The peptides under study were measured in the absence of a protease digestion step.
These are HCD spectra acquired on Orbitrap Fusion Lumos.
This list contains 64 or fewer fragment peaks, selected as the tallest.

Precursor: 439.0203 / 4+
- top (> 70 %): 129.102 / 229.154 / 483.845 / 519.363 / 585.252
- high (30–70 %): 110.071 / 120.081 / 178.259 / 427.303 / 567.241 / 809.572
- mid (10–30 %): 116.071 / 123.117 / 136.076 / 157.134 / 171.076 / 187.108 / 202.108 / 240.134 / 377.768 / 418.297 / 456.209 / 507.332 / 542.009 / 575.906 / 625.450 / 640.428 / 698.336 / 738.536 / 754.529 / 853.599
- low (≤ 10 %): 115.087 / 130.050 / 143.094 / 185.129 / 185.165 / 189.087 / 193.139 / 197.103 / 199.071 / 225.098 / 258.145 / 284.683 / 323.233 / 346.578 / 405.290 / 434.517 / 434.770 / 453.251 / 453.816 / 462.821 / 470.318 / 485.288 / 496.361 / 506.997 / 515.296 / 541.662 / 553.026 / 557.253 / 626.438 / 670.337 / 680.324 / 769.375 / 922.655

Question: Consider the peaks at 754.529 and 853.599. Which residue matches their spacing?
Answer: The spacing of 99.070 matches valine (V), whose residue mass is 99.068.

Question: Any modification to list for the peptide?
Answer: No.

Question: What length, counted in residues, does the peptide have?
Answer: A total of 15 residues.

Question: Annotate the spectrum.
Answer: 157.134: internal LA-28, 185.129: internal LA, 189.087: a(2), 199.071: b(2)-18, 229.154: y(2), 240.134: internal EK-18, 258.145: internal EK, 346.578: y(9)^3, 377.768: y(6)^2, 427.303: y(7)^2, 434.517: precursor-18^4, 434.770: precursor-18^4 iso1, 456.209: b(4)-18, 483.845: y(8)^2, 519.363: y(9)^2, 542.009: y(14)^3, 575.906: y(10)^2, 585.252: b(5)-18, 626.438: y(5), 640.428: y(11)^2, 698.336: b(6)-18, 754.529: y(6), 769.375: b(7)-18, 853.599: y(7)

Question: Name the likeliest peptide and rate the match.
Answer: ESEKELALVKRLKPL, confident, 99%

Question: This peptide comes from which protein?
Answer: Cation-dependent mannose-6-phosphate receptor (M6PR, P20645), residues 41 to 55.

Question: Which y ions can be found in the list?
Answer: y2, y5, y6, y7, y8, y9, y10, y11 and y14.

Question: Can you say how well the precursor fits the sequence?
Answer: The m/z calculates to 439.0200, so the error is +0.7 ppm.